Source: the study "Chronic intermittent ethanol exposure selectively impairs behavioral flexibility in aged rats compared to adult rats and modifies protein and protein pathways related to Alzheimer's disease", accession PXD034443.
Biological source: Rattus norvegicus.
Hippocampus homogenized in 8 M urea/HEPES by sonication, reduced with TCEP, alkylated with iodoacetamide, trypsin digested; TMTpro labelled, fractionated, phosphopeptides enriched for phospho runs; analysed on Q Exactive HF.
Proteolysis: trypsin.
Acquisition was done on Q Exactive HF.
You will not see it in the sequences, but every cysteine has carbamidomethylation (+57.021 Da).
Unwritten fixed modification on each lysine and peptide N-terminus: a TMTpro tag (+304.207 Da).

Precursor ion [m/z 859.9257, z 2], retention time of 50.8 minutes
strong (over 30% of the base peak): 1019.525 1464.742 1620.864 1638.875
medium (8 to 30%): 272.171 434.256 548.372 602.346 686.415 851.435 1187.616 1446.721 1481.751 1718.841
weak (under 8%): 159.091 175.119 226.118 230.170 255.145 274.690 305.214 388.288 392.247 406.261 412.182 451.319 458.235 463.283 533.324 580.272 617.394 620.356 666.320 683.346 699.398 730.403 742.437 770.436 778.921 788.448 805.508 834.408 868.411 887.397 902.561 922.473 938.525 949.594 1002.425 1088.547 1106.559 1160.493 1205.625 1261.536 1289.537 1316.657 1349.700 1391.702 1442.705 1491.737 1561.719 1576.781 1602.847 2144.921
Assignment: EVS[Phospho]PAPAPQGEPR (0.99)
Formula: C65[13C]7H117N18[15N]2O26P
Monoisotopic mass: 1717.8361 Da
Precursor error: +0.4 ppm
Intensity explained: 36%
Bonds covered: 9 of 12
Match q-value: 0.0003
Protein match: PHD and RING finger domain-containing protein 1 (Phrf1, Q63625)
Residues: 1203-1215
Organism: Rattus norvegicus
What each peak is:
* 175.119 = y1
* 272.171 = y2
* 458.235 = y4
* 683.346 = y6
* 851.435 = y8
* 922.473 = y9
* 1019.525 = y10
* 434.256 = b1
* 533.324 = b2
* 868.411 = b5
* 255.145 = y2-17
* 666.320 = y6-17
* 834.408 = y8-17
* 1088.547 = y11-98
* 1187.616 = y12-98
* 602.346 = b3-98
* 699.398 = b4-98
* 770.436 = b5-98
* 938.525 = b7-98
* 1349.700 = b11-98
* 406.261 = a1
* 1718.841 = precursor
* 412.182 = internal PQGE
* 580.272 = internal PAPQGE
* 305.214 = cleaved tag